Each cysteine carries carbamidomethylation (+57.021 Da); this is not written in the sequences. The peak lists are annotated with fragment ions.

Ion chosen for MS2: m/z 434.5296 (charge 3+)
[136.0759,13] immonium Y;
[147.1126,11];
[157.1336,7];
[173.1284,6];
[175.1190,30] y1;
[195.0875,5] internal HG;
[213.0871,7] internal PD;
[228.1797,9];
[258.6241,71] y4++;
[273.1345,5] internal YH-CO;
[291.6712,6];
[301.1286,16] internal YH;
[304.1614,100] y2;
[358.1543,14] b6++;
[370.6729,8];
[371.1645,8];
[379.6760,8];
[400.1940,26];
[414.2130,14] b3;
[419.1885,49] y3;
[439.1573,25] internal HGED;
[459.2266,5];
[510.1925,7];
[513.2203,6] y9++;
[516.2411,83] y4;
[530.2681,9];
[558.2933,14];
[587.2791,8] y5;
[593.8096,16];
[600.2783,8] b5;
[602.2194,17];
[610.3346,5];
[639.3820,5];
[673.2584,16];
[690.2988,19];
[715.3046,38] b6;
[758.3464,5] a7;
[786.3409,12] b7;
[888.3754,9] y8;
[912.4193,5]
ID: IYHGEDAPDER
Confidence in the match: 99%
Modifications: none
Elemental formula: C55H80N16O21
Monoisotopic mass: 1300.5684 Da
Backbone bonds with an ion: 8 of 10
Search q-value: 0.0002
Organism: Equus caballus
Observed mass: 1300.567 Da
Order not shown by the fragments: I1-Y2, G4-E5

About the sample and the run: The sample derives from Equus caballus. Ejaculates separated into seminal plasma and sperm pellet; proteins digested and analysed by Vanquish nanoLC with Orbitrap Exploris 240 in DDA mode; Sequest HT search against horse UniProt proteome, 1% FDR. Experimental condition: material: seminal plasma. Cleaved with trypsin. Precursor fragmentation: HCD.